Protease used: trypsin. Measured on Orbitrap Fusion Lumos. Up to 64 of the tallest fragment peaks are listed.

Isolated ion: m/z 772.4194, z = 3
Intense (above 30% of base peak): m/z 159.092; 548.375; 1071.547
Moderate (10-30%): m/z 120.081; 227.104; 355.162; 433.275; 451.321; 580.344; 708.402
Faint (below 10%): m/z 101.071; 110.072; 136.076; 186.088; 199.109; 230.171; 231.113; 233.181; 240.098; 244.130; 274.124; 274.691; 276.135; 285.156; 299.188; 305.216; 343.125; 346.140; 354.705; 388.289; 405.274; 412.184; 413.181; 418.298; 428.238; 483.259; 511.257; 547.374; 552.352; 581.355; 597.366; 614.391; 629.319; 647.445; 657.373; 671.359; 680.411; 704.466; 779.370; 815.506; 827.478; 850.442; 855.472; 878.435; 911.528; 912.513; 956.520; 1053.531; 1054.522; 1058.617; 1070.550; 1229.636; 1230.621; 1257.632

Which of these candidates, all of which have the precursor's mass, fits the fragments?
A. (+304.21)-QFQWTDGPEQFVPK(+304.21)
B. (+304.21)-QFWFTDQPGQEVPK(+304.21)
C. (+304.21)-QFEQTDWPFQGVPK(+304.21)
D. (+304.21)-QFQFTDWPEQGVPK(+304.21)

Pick D, (+304.21)-QFQFTDWPEQGVPK(+304.21). Matched b and y ion counts: 7 for A, 8 for B, 8 for C and 13 for D.

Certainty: 0.99
Matched peaks: Q immonium = 101.071, F immonium = 120.081, W immonium = 159.092, internal QG = 186.088, internal PE-CO = 199.109, internal PE = 227.104, y2++ = 274.691, internal FQ = 276.135, internal QGV = 285.156, tag ion = 305.216, internal PEQ = 355.162, internal PEQG = 412.184, internal WPE = 413.181, b1 = 433.275, y1 = 451.321, internal PEQGV = 511.257, y2 = 548.375, a2 = 552.352, b2 = 580.344, y3 = 647.445, y9-H2O++ = 671.359, a3 = 680.411, y4 = 704.466, b3 = 708.402, y5-NH3 = 815.506, a4 = 827.478, b4 = 855.472, b5 = 956.520, b6-H2O = 1053.531, b6-NH3 = 1054.522, y7 = 1058.617, b6 = 1071.547, a7 = 1229.636, b7 = 1257.632